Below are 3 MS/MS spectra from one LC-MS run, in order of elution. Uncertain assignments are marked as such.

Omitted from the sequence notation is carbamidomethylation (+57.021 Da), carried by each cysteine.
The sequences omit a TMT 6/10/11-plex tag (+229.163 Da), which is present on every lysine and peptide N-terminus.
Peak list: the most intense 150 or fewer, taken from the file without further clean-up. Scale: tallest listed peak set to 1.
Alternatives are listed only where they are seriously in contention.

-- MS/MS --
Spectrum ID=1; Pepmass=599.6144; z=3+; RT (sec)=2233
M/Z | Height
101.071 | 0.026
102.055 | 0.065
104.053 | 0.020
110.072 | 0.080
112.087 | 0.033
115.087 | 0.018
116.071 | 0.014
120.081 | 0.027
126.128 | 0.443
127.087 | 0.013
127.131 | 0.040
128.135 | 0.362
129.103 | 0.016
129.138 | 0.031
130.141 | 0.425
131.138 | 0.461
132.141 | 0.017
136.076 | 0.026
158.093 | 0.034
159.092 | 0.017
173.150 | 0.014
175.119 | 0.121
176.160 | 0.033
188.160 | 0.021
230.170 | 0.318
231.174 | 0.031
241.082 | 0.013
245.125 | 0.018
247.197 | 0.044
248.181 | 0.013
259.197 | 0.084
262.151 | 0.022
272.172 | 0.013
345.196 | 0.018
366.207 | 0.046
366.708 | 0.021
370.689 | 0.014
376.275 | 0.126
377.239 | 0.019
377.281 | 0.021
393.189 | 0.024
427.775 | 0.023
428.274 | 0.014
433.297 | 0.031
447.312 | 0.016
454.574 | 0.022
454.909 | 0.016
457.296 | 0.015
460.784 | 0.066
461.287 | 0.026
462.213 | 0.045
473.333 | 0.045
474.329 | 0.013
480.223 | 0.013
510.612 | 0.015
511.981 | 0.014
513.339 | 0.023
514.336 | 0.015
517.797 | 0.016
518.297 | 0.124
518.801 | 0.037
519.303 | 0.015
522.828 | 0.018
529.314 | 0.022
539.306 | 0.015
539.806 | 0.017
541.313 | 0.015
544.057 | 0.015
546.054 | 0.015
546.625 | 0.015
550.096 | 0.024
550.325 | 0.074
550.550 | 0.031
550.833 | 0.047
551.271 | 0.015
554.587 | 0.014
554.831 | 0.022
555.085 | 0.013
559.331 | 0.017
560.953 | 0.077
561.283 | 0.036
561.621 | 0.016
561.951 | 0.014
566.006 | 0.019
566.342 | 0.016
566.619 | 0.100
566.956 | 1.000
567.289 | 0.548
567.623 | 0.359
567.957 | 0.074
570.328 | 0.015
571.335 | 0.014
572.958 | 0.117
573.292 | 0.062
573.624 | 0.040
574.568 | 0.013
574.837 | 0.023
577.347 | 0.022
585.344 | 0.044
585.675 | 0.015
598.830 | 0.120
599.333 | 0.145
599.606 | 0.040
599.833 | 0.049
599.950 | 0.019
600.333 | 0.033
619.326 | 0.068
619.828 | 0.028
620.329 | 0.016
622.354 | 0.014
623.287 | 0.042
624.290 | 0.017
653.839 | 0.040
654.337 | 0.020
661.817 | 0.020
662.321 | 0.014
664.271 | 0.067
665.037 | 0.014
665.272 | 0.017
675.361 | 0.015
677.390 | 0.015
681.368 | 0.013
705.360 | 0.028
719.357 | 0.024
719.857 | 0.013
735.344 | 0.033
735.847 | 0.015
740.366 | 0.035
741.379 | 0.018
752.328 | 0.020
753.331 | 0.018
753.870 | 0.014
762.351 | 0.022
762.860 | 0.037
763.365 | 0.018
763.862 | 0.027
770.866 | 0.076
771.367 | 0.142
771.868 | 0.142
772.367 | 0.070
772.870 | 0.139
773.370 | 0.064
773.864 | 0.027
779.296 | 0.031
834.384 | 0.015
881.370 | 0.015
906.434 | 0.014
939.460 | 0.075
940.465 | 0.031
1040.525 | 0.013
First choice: FAKDDSDS(ph)MSR
Confidence in the match: probable, 85%
Also possible: FAKDDS(ph)DSMSR (unlikely, 15%)
The site of the modification is ambiguous.
Fragment ions, taking the likeliest candidate: 175.119 is y1 | 262.151 is y2 | 393.189 is y3 | 377.239 is b1 | 460.784 is b4²⁺ | 518.297 is b5²⁺ | 619.326 is b7²⁺ | 158.093 is y1-NH3 | 245.125 is y2-NH3 | 462.213 is y4-H3PO4 | 664.271 is y6-H3PO4 | 779.296 is y7-H3PO4 | 661.817 is y10-H3PO4²⁺ | 653.839 is b8-H3PO4²⁺ | 719.357 is b9-H3PO4²⁺ | 566.956 is precursor-H3PO4³⁺ | 104.053 is immonium M | 112.087 is immonium R-NH3 | 120.081 is immonium F | 230.170 is cleaved tag | 126.128 is tag reporter | 127.131 is tag reporter | 128.135 is tag reporter | 129.138 is tag reporter | 130.141 is tag reporter | 131.138 is tag reporter | 132.141 is tag reporter M+1 | 231.174 is cleaved tag M+1 | 461.287 is b4²⁺ M+1 | 518.801 is b5²⁺ M+1 | 519.303 is b5²⁺ M+2 | 567.289 is precursor-H3PO4³⁺ M+1 | 567.623 is precursor-H3PO4³⁺ M+2 | 567.957 is precursor-H3PO4³⁺ M+3 | 619.828 is b7²⁺ M+1 | 620.329 is b7²⁺ M+2 | 654.337 is b8-H3PO4²⁺ M+1 | 662.321 is y10-H3PO4²⁺ M+1 | 665.272 is y6-H3PO4 M+1 | 719.857 is b9-H3PO4²⁺ M+1

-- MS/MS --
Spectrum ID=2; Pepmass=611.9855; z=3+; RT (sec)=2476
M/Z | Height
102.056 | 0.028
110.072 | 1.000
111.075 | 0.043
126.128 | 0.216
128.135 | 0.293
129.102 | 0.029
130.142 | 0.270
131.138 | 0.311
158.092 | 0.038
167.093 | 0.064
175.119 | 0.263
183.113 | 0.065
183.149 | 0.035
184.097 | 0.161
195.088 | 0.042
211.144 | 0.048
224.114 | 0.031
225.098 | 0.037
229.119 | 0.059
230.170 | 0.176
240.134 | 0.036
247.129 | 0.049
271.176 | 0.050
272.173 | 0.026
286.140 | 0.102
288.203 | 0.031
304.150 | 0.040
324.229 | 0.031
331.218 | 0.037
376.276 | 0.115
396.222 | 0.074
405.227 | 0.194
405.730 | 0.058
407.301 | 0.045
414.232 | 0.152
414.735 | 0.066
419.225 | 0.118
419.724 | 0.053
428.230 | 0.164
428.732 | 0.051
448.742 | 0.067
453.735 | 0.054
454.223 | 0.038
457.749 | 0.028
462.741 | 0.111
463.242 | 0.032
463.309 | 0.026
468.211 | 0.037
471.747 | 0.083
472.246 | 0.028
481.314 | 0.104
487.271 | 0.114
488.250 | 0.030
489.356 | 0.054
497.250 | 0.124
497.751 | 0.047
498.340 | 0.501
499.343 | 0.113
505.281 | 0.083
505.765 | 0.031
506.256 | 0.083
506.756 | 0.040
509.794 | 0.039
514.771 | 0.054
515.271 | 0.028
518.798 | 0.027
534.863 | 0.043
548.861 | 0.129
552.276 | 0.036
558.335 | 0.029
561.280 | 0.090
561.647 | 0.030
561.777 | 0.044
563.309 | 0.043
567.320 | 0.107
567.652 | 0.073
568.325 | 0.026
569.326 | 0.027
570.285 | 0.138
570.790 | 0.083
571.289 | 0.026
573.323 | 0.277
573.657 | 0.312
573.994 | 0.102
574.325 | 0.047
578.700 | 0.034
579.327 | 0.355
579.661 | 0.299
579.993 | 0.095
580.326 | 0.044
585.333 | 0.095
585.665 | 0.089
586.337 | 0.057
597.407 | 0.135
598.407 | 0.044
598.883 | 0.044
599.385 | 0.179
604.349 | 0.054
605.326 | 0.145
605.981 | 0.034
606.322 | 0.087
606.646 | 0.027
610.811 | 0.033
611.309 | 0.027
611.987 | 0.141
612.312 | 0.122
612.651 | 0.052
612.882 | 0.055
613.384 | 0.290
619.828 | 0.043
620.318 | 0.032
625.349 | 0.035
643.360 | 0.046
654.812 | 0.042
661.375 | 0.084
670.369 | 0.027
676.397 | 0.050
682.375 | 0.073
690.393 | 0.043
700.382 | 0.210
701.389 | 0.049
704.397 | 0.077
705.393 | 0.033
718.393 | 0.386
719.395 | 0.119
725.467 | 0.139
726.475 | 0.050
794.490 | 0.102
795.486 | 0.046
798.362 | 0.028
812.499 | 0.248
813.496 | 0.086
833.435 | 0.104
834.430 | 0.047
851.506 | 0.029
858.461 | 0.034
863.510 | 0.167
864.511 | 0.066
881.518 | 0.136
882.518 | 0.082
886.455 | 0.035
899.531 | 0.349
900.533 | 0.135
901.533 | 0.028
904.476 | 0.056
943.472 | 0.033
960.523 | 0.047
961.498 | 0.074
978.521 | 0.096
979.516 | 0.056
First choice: TSSVGGHS(ph)SQVPLLR
Confidence in the match: likely, 80%
Also possible: TSSVGGHSS(ph)QVPLLR (unlikely, 10%); TS(ph)SVGGHSSQVPLLR (unlikely, 5%)
The site of the modification is ambiguous.
Fragment ions, taking the likeliest candidate: 175.119 is y1 | 288.203 is y2 | 498.340 is y4 | 597.407 is y5 | 725.467 is y6 | 812.499 is y7 | 331.218 is b1 | 505.281 is b3 | 604.349 is b4 | 661.375 is b5 | 718.393 is b6 | 428.230 is b7²⁺ | 158.092 is y1-NH3 | 271.176 is y2-NH3 | 481.314 is y4-NH3 | 794.490 is y7-H2O | 881.518 is y8-H3PO4 | 509.794 is y9-H3PO4²⁺ | 487.271 is b3-H2O | 643.360 is b5-H2O | 700.382 is b6-H2O | 419.225 is b7-H2O²⁺ | 462.741 is b8-H3PO4²⁺ | 506.256 is b9-H3PO4²⁺ | 570.285 is b10-H3PO4²⁺ | 690.393 is a6 | 579.327 is precursor-H3PO4³⁺ | 605.981 is precursor-H2O³⁺ | 611.987 is precursor³⁺ | 167.093 is int GH-CO | 183.149 is int PL-CO | 195.088 is int GH | 211.144 is int PL | 324.229 is int PLL | 110.072 is immonium H | 230.170 is cleaved tag | 126.128 is tag reporter | 128.135 is tag reporter | 130.142 is tag reporter | 131.138 is tag reporter | 111.075 is immonium H M+1 | 419.724 is b7-H2O²⁺ M+1 | 428.732 is b7²⁺ M+1 | 463.242 is b8-H3PO4²⁺ M+1 | 499.343 is y4 M+1 | 506.756 is b9-H3PO4²⁺ M+1 | 570.790 is b10-H3PO4²⁺ M+1 | 571.289 is b10-H3PO4²⁺ M+2 | 579.661 is precursor-H3PO4³⁺ M+1 | 579.993 is precursor-H3PO4³⁺ M+2 | 580.326 is precursor-H3PO4³⁺ M+3 | 598.407 is y5 M+1 | 701.389 is b6-H2O M+1 | 719.395 is b6 M+1 | 726.475 is y6 M+1 | 795.486 is y7-H2O M+1 | 813.496 is y7 M+1 | 882.518 is y8-H3PO4 M+1

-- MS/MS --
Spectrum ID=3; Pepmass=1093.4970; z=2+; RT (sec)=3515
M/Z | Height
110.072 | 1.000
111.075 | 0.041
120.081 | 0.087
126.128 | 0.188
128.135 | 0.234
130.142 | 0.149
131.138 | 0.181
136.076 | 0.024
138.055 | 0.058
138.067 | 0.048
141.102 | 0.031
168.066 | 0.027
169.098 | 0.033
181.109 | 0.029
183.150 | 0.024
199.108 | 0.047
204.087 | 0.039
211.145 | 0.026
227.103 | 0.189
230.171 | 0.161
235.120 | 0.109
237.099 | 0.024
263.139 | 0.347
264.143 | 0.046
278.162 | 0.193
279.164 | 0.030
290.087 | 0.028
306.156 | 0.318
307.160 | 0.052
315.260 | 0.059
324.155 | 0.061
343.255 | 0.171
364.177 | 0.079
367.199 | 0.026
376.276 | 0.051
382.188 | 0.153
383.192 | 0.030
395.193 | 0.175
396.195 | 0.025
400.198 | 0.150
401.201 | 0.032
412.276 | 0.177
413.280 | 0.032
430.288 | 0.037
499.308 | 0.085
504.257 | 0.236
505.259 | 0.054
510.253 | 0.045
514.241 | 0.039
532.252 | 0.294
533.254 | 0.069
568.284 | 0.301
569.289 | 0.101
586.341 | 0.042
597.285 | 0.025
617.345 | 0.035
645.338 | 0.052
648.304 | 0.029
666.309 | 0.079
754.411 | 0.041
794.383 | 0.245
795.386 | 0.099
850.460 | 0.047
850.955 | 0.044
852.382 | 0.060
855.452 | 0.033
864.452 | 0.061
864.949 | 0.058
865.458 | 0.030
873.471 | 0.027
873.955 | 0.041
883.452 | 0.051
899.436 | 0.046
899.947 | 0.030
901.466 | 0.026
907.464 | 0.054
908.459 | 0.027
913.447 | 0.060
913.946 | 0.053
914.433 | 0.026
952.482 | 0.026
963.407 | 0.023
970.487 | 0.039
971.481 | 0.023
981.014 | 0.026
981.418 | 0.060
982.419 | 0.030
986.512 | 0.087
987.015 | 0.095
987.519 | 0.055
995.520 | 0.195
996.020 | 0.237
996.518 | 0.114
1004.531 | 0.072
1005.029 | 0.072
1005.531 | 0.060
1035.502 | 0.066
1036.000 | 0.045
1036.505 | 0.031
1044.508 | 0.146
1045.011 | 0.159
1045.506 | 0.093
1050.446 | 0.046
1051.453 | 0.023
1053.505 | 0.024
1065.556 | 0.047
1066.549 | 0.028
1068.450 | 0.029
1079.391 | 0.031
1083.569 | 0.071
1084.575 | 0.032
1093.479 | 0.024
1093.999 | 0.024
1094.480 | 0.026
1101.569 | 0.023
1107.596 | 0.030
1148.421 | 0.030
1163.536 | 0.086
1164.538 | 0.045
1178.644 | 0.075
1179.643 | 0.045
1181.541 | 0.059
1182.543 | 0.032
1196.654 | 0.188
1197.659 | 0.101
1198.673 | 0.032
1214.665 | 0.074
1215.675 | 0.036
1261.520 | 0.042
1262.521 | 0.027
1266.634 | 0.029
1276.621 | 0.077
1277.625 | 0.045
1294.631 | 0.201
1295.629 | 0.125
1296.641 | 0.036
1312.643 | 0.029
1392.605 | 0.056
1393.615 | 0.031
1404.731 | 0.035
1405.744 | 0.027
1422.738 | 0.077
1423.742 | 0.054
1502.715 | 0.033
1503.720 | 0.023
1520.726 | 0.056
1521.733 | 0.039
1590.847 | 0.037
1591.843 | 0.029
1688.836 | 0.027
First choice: LS(ph)SS(ph)WESLLPEPAHPF
Confidence in the match: possible, 50%
Also possible: LS(ph)SSWES(ph)LLPEPAHPF (unlikely, 35%); LSS(ph)S(ph)WESLLPEPAHPF (unlikely, 10%)
The site of the modification is ambiguous.
Fragment ions, taking the likeliest candidate: 263.139 is y2 | 400.198 is y3 | 568.284 is y5 | 794.383 is y7 | 907.464 is y8 | 343.255 is b1 | 510.253 is b2 | 597.285 is b3 | 1392.605 is b9 | 382.188 is y3-H2O | 412.276 is b2-H3PO4 | 499.308 is b3-H3PO4 | 666.309 is b4-H3PO4 | 852.382 is b5-H3PO4 | 1068.450 is b7-H3PO4 | 1148.421 is b7-H2O | 1181.541 is b8-H3PO4 | 1261.520 is b8-H2O | 1294.631 is b9-H3PO4 | 1520.726 is b11-H3PO4 | 913.447 is b14-H3PO4²⁺ | 315.260 is a1 | 1044.508 is precursor-H3PO4²⁺ | 141.102 is int PA-CO | 169.098 is int PA | 183.150 is int LP-CO | 199.108 is int PE-CO | 211.145 is int LP | 227.103 is int PE | 235.120 is int HP | 306.156 is int PAH | 324.155 is int PEP | 395.193 is int PEPA | 532.252 is int PEPAH | 110.072 is immonium H | 120.081 is immonium F | 230.171 is cleaved tag | 126.128 is tag reporter | 128.135 is tag reporter | 130.142 is tag reporter | 131.138 is tag reporter | 111.075 is immonium H M+1 | 264.143 is y2 M+1 | 307.160 is int PAH M+1 | 383.192 is y3-H2O M+1 | 396.195 is int PEPA M+1 | 401.201 is y3 M+1 | 413.280 is b2-H3PO4 M+1 | 533.254 is int PEPAH M+1 | 569.289 is y5 M+1 | 795.386 is y7 M+1 | 913.946 is b14-H3PO4²⁺ M+1 | 1045.011 is precursor-H3PO4²⁺ M+1 | 1045.506 is precursor-H3PO4²⁺ M+2 | 1182.543 is b8-H3PO4 M+1 | 1262.521 is b8-H2O M+1 | 1295.629 is b9-H3PO4 M+1 | 1296.641 is b9-H3PO4 M+2 | 1393.615 is b9 M+1 | 1521.733 is b11-H3PO4 M+1

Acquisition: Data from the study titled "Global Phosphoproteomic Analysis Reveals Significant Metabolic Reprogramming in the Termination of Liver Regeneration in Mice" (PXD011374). In terms of species, the sample is from Mus musculus. Liver lysed in 8 M urea, reduced, alkylated and trypsin-digested. Peptides TMT-labelled and pooled, fractionated by high-pH reverse-phase HPLC into 12 fractions, IMAC phosphopeptide enrichment, then LC-MS/MS on a Q Exactive Plus. Sample conditions: material: liver; extract: phosphopeptides (IMAC enrichment). enzyme=trypsin. Fragmentation was carried out by HCD, with Q Exactive Plus as the instrument.